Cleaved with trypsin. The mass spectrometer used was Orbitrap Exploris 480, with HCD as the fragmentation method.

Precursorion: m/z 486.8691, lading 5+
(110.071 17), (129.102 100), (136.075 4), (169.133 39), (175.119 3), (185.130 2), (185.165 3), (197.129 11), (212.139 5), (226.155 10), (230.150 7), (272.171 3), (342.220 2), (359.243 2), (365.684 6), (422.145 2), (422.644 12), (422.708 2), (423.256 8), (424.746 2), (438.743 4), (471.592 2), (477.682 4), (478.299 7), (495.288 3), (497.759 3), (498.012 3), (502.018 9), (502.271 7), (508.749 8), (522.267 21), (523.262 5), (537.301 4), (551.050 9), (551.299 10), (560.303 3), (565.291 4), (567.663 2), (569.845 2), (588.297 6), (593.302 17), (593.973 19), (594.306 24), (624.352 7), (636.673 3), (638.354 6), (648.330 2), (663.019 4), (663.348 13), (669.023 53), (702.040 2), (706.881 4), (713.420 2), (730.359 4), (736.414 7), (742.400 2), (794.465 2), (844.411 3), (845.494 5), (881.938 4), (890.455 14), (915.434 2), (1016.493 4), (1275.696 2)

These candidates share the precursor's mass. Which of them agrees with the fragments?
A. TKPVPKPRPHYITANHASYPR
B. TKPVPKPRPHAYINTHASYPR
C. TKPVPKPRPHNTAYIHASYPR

The answer is A, TKPVPKPRPHYITANHASYPR.

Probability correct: 0.99
Labelled peaks: y1 +R (175.119), y2 +P (272.171), y4 +SY (522.267), y5 +A (593.302), y6 +H (730.359), y6++ (365.684), y7 +N (844.411), y7++ (422.708), y8 +A (915.434), y9 +T (1016.493), y9++ (508.749), y10++ +I (565.291), y15++ (890.455), y15+++ (593.973), y16+++ +K (636.673), y17+++ +P (669.023), y18+++ +V (702.040), b2 +TK (230.150), b10++ (569.845), b15+++ (567.663), y15-NH3++ (881.938), b2-H2O (212.139), internal-PKPRPH (713.420), immonium H (110.071), immonium Y (136.075), y15+++ M+1 (594.306)